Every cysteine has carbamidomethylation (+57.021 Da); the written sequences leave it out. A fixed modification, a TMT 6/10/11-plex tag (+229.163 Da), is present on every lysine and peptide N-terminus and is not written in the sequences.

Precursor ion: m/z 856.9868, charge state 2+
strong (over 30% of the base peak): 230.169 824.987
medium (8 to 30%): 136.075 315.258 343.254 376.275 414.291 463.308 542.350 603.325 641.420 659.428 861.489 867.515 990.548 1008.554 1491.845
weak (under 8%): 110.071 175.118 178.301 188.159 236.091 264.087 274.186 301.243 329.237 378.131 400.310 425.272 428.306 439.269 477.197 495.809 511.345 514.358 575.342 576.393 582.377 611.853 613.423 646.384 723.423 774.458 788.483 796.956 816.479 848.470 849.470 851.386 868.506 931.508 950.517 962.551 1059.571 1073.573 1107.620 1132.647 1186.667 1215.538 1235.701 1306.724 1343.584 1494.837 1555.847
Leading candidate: LAQVFSDM[Oxidation]ISK
Probability correct: 99%
Alternatives: none close
Molecular formula: C71[13C]8H131N15[15N]2O22S
Mass error: +0.4 ppm
Share of listed intensity explained: 65%
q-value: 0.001
Protein: Transferrin receptor protein 1 (Tfrc, Q62351)
Observed mass: 1711.959 Da
Ions assigned: 230.17 -> tag ion, 315.26 -> a1, 343.25 -> b1, 376.28 -> y1, 414.29 -> b2, 463.31 -> y2, 514.36 -> a3, 542.35 -> b3, 576.39 -> y3, 613.42 -> a4, 641.42 -> b4, 659.43 -> y4-64, 723.42 -> y4, 774.46 -> y5-64, 788.48 -> b5, 824.99 -> p-64(2+), 848.47 -> p-17(2+), 861.49 -> y6-64, 962.55 -> a7, 990.55 -> b7, 1008.55 -> y7-64, 1107.62 -> y8-64, 1186.67 -> b9-64, 1306.72 -> y10-64

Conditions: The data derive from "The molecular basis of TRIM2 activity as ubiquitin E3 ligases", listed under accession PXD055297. Organisms in this study: Homo sapiens and Mus musculus. Sample conditions: method: TMT isobaric labelling, high pH reversed-phase fractionation, nanoLC-MS/MS DDA; fraction: fraction 7. Digestion enzyme: trypsin. The spectra were recorded with HCD fragmentation.